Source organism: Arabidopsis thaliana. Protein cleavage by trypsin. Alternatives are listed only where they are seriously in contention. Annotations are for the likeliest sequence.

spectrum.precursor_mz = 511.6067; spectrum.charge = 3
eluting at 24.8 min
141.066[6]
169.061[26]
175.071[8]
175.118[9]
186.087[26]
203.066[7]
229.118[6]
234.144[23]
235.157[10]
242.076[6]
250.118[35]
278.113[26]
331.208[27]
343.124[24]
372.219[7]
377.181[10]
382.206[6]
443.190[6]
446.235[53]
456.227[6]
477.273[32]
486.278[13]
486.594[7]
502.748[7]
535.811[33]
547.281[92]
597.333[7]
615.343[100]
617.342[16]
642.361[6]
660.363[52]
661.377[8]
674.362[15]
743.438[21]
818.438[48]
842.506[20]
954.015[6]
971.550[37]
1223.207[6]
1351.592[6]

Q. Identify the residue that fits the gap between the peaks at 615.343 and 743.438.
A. Here the gap is 128.095, a match for lysine (K) with its residue mass of 128.095.

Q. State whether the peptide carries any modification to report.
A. Modifications to report: none.

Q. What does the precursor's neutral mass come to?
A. 1531.798 Da, which is the difference m/z − 1.00728 multiplied by 3.

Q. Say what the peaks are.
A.
y(2) +SK 234.144
y(6) 615.343
y(7) +K 743.438
y(7)++ 372.219
y(8) +V 842.506
y(9) +E 971.550
y(9)++ 486.278
y(10)++ +V 535.811
y(11)++ +Y 617.342
y(12)++ +N 674.362
b(2) +GQ 186.087
y(6)-H2O 597.333
y(9)-H2O++ 477.273
b(2)-NH3 169.061
internal VE 229.118
internal NY-CO 250.118
internal NY 278.113
internal NYV 377.181
internal PQGV 382.206

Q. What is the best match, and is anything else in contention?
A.
- GQNYVEVKPQGVSK (confidence 99%)